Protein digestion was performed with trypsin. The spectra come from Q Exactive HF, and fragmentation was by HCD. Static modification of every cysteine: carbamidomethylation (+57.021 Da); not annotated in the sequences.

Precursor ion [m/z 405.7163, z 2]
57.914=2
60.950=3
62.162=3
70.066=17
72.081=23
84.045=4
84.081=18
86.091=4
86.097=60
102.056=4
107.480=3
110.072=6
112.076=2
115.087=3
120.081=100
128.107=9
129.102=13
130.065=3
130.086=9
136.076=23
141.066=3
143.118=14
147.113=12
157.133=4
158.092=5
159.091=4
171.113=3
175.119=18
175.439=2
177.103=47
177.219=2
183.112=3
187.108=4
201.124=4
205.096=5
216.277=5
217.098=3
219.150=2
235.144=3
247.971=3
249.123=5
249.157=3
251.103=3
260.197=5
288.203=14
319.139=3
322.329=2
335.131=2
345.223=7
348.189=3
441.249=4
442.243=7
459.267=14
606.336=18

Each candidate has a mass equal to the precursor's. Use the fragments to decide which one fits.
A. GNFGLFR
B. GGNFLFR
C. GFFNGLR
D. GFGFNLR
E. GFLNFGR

Answer: C

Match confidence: 98%
Marked peaks: 175.12 [y1]; 288.20 [y2]; 345.22 [y3]; 459.27 [y4]; 606.34 [y5]; 205.10 [b2]; 158.09 [y1-NH3]; 442.24 [y4-NH3]; 177.10 [a2]; 143.12 [internal GL-CO]; 171.11 [internal GL]; 319.14 [internal FNG]; 86.10 [immonium L/I]; 120.08 [immonium F]